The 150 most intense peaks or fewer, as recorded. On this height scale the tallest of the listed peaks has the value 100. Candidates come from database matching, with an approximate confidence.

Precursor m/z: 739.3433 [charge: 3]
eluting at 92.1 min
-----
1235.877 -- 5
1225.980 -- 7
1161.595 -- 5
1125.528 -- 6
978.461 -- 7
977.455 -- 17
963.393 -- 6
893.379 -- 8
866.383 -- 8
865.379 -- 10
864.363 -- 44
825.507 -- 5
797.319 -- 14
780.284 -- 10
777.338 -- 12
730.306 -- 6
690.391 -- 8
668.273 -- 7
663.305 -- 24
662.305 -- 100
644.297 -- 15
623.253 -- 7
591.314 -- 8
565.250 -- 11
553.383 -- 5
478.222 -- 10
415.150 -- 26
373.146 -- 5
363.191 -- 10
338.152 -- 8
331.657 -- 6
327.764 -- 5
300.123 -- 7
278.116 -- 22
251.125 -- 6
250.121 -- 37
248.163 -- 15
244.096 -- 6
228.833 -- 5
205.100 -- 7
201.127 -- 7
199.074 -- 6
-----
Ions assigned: internal LS = 201.127, internal NE = 244.096, y2 = 248.163, a2 = 250.121, a2 iso1 = 251.125, b2 = 278.116, internal SDP = 300.123, y6^2 = 331.657, y3 = 363.191, internal DPSD = 415.150, y4 = 478.222, y5 = 565.250, y6-H2O = 644.297, y6 = 662.305, y6 iso1 = 663.305, b5 = 668.273, y7 = 777.338, b6-NH3 = 780.284, b6 = 797.319, y8 = 864.363, b7-NH3 = 893.379, y9 = 977.455, y9 iso1 = 978.461
Best match: (+57.02)-GYFNEELSEILSDPSDDTK (likely)

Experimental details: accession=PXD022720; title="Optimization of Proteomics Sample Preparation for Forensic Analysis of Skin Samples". The specimen is from Homo sapiens. The study optimizes protein extraction and tryptic digestion of pooled human epidermal skin for forensic proteomics. Conditions compare surfactants (RapiGest vs ProteaseMAX, at two concentrations), digestion time (3 vs 16 hours) and digestion temperature (37 vs 50 °C). Sample conditions: material: epidermal skin (pooled from donors); extract: ProteaseMAX surfactant; time: 16 h trypsin digestion; digestion temperature: 37 °C. Peptides were produced with trypsin as the protease. Data acquired on Q Exactive.